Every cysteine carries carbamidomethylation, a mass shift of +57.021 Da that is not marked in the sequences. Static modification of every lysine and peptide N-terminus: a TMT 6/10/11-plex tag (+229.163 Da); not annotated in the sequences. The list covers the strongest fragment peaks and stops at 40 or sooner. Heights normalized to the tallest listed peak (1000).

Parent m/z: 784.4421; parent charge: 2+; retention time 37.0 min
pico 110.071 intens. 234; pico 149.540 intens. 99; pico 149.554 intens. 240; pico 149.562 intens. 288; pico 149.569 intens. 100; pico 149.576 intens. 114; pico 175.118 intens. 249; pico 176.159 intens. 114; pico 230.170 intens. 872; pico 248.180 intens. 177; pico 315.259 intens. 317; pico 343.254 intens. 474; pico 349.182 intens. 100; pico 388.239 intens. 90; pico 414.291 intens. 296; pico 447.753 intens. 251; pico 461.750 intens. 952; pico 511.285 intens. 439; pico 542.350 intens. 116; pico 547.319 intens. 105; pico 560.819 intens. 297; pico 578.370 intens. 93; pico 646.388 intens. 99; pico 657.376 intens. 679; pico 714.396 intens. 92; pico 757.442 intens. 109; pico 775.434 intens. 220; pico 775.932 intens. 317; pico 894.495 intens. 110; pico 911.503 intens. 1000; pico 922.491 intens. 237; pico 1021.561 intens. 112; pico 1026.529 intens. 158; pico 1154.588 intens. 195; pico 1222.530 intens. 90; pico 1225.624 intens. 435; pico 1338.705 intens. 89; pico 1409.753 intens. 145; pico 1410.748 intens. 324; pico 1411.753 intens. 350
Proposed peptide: LAQDGAHVVVSSR 0.99
Molecular formula: C64[13C]4H115N20[15N]O21; Precursor error: +1.0 ppm; Residues whose order the peaks leave open: A6-H7
Peak identities:
pico 110.071 intens. 234 (imm(H)); pico 149.540 intens. 99 (?); pico 149.554 intens. 240 (?); pico 149.562 intens. 288 (?); pico 149.569 intens. 100 (?); pico 149.576 intens. 114 (?); pico 175.118 intens. 249 (y1); pico 176.159 intens. 114 (?); pico 230.170 intens. 872 (whole tag); pico 248.180 intens. 177 (?); pico 315.259 intens. 317 (a1); pico 343.254 intens. 474 (b1); pico 349.182 intens. 100 (y3); pico 388.239 intens. 90 (?); pico 414.291 intens. 296 (b2); pico 447.753 intens. 251 (?); pico 461.750 intens. 952 (b7²⁺); pico 511.285 intens. 439 (b8²⁺); pico 542.350 intens. 116 (b3); pico 547.319 intens. 105 (y5); pico 560.819 intens. 297 (b9²⁺); pico 578.370 intens. 93 (?); pico 646.388 intens. 99 (y6); pico 657.376 intens. 679 (b4); pico 714.396 intens. 92 (b5); pico 757.442 intens. 109 (?); pico 775.434 intens. 220 (precursor-H2O²⁺); pico 775.932 intens. 317 (precursor-NH3²⁺); pico 894.495 intens. 110 (a7); pico 911.503 intens. 1000 (y9); pico 922.491 intens. 237 (b7); pico 1021.561 intens. 112 (b8); pico 1026.529 intens. 158 (y10); pico 1154.588 intens. 195 (y11); pico 1222.530 intens. 90 (?); pico 1225.624 intens. 435 (y12); pico 1338.705 intens. 89 (?); pico 1409.753 intens. 145 (?); pico 1410.748 intens. 324 (?); pico 1411.753 intens. 350 (?)

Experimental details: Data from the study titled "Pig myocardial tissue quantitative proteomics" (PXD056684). The sample originates from Sus scrofa domesticus. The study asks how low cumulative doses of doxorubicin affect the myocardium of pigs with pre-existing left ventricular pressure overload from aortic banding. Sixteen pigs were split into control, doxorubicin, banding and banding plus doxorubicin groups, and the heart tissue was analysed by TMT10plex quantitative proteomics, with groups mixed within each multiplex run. enzyme=trypsin. Instrument = Orbitrap Fusion; fragmentation = HCD.